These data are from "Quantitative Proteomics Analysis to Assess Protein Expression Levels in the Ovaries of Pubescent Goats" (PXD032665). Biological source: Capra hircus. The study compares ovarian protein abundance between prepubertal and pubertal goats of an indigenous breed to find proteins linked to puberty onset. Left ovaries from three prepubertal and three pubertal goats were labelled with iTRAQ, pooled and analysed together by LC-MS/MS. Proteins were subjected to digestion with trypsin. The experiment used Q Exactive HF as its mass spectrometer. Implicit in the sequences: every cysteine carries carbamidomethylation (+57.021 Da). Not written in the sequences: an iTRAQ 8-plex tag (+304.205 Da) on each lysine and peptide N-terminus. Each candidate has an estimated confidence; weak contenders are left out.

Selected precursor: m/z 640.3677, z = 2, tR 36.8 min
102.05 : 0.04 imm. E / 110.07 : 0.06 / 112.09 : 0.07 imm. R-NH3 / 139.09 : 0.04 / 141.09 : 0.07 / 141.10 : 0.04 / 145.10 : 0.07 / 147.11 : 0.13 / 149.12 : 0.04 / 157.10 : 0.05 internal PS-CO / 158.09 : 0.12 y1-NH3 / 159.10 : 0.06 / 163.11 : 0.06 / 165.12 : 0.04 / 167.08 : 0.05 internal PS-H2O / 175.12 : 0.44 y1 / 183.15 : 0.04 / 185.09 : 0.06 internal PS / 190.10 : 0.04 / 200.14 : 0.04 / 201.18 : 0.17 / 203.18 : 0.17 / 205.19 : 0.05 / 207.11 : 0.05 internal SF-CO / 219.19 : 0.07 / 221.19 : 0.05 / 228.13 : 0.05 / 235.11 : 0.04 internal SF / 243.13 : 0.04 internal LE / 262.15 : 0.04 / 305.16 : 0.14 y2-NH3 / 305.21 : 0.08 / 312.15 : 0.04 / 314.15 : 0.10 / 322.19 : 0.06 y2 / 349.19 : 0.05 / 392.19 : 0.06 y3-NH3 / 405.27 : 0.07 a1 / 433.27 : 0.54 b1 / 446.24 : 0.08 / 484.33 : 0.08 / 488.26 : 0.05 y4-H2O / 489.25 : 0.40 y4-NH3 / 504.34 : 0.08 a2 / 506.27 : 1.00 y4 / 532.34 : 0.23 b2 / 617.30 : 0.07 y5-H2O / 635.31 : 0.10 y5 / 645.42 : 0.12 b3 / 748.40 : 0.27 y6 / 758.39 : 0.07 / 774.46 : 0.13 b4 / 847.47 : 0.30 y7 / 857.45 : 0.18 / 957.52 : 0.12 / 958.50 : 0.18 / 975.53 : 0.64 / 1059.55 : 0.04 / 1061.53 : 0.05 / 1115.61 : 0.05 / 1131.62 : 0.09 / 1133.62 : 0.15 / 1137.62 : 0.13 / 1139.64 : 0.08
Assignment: QVLEPSFR
Confidence: 99%
Other possibilities: nothing close
Error: -2.4 ppm | Intensity explained: 56% | Bonds covered: 6 of 7 | Residues the ladder does not order: P5-S6